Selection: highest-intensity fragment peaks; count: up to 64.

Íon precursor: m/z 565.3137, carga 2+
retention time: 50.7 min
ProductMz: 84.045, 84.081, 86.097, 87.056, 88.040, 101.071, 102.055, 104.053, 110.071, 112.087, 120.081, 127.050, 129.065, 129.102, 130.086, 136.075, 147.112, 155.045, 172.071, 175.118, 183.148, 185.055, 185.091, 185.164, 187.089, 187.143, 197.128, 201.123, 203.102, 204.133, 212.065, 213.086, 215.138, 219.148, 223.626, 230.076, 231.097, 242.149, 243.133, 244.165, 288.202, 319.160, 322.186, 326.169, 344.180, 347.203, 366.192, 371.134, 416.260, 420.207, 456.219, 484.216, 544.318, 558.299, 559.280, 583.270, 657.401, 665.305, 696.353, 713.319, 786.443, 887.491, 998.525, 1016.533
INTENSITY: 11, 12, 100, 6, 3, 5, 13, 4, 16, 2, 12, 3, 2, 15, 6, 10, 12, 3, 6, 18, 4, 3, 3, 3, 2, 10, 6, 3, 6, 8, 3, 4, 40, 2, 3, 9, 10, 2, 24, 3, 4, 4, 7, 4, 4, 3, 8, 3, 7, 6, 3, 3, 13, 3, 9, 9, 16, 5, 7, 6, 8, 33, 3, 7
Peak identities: y1 (175.118), y2 (288.202), y3 (416.260), y4 (544.318), y5 (657.401), y6 (786.443), y7 (887.491), y8 (1016.533), b2 (243.133), b3 (344.180), y8-H2O (998.525), b3-H2O (326.169), b6-H2O (696.353), a2 (215.138), internal-ET-CO (203.102), internal-ET-H2O (213.086), internal-ET (231.097), internal-LQ (242.149), imm. E-H2O (84.045), imm. L/I (86.097), imm. Q (101.071), imm. E (102.055), imm. R-NH3 (112.087)
Best hit: IETELQQIR
Posterior probability: 99%
Alternative assignments: none in contention
Mods: none
Monoisotopic mass: 1128.6139 Da
Precursor error: -0.9 ppm
Explained intensity: 59%
Backbone bonds with an ion: 8 of 8
Precursor neutral mass: 1128.613 Da
Stretches of unproven order: none

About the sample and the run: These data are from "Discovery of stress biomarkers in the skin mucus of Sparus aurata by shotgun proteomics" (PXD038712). Sample organism: Sparus aurata. Experimental condition: material: skin mucus; treatment: hypoxia. Peptides were generated by digestion with trypsin. These spectra were measured on Q Exactive.